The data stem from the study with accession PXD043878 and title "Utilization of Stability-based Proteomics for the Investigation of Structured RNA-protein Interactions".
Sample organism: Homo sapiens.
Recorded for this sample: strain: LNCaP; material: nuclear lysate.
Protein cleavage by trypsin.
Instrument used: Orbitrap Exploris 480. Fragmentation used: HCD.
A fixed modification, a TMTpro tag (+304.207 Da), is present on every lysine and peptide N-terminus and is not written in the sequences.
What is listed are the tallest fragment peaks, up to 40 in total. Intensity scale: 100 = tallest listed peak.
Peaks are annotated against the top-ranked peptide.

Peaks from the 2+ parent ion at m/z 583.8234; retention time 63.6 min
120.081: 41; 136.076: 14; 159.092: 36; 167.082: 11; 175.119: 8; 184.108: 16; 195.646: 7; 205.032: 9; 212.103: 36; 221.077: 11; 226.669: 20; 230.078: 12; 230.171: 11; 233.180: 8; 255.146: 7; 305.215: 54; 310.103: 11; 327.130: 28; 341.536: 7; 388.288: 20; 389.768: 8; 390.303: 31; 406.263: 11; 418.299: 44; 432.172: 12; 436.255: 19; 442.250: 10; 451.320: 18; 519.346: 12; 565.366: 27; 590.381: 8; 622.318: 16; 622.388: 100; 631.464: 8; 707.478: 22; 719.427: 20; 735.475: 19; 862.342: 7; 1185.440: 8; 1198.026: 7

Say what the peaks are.
imm(F) 120.08, y2+ 221.08, tag ion 305.22, int PND 327.13, a1+ 390.30, b1+ 418.30, y4+ 432.17, b2+ 565.37, b3+ 622.39, a4+ 707.48, b4+ 735.48

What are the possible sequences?
  LFGLPNDS, 95%

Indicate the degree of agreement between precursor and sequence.
+1.6 ppm, based on a calculated m/z of 583.8225.

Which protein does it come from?
THO complex subunit 3 (THOC3, Q96J01), residues 344 to 351.

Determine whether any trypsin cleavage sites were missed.
No.